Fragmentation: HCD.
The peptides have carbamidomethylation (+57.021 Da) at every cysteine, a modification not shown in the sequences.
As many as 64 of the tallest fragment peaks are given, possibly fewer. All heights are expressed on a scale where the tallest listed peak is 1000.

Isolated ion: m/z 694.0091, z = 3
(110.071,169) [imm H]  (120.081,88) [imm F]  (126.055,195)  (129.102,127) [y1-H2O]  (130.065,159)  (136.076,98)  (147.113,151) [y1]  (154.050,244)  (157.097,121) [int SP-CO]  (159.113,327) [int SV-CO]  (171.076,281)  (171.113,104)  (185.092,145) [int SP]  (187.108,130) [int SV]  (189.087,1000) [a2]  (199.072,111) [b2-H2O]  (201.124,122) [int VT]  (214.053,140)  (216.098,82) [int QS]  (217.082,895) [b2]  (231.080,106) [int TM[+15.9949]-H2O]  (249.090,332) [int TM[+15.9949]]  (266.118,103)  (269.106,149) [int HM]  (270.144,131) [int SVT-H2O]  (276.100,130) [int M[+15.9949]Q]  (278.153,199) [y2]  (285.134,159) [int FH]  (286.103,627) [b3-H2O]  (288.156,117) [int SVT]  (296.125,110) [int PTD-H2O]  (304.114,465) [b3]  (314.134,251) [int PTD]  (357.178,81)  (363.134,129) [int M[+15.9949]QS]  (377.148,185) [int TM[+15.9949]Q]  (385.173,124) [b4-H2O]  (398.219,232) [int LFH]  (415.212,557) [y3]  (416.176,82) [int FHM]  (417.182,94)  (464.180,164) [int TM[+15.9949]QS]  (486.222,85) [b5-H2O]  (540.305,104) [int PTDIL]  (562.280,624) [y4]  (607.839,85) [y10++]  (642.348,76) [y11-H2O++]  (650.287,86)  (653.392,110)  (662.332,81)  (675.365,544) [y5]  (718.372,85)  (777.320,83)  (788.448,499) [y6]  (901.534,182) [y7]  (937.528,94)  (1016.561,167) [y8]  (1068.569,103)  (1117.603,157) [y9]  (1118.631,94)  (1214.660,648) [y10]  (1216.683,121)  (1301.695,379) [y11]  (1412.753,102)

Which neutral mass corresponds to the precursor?
In daltons, 2079.005, from (m/z − 1.00728) × 3.

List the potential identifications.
{"SESVTM[+15.9949]QSPTDILLFHMK": "near certain, 99%"}

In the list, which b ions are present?
b2 and b3.